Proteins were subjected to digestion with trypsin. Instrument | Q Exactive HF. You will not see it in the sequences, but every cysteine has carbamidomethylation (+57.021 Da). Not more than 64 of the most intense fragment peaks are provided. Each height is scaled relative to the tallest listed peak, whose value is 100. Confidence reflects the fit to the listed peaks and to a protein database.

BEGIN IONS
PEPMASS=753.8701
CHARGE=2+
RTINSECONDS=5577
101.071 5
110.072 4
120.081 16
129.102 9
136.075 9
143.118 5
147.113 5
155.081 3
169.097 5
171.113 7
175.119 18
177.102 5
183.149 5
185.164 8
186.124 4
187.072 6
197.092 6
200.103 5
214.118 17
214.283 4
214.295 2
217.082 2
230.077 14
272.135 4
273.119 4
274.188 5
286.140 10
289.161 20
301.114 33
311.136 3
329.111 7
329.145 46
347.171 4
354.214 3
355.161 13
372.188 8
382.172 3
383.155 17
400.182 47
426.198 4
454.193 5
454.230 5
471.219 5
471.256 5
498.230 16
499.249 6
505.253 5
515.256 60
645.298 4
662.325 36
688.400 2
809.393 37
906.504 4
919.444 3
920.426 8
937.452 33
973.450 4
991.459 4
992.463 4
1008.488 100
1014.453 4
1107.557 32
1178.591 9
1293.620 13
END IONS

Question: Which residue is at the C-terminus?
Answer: R, arginine.

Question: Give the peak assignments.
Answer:
m/z 101.071: imm. Q
m/z 120.081: imm. F
m/z 143.118: int. AV-CO
m/z 171.113: int. AV
m/z 175.119: y1
m/z 186.124: a2
m/z 187.072: int. DA
m/z 197.092: b2-NH3
m/z 200.103: int. AQ
m/z 214.118: b2
m/z 230.077: int. ND
m/z 272.135: y2-NH3
m/z 286.140: int. DAV
m/z 289.161: y2
m/z 301.114: int. NDA
m/z 311.136: b3-H2O
m/z 329.145: b3
m/z 347.171: int. AQF
m/z 372.188: a4
m/z 382.172: b4-H2O
m/z 383.155: b4-NH3
m/z 400.182: b4
m/z 471.256: a5
m/z 498.230: y4-NH3
m/z 499.249: b5
m/z 515.256: y4
m/z 645.298: y5-NH3
m/z 662.325: y5
m/z 809.393: y6
m/z 919.444: y7-H2O
m/z 920.426: y7-NH3
m/z 937.452: y7
m/z 991.459: y8-NH3
m/z 992.463: y8-NH3 isotope
m/z 1008.488: y8
m/z 1107.557: y9
m/z 1178.591: y10
m/z 1293.620: y11

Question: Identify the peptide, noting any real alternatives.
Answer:
1. VNDAVAQFFPENR [99%]

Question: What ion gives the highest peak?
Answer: Identity of m/z 1008.488: y8 - the last 8 residues (AQFFPENR), charge 1+.

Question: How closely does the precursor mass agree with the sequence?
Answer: Error in ppm: -0.4 (calculated m/z 753.8704).

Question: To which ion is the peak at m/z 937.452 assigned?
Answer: m/z 937.452 is assigned as y7, that is, the last 7 residues (QFFPENR), charge 1+.

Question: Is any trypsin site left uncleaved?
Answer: There are none.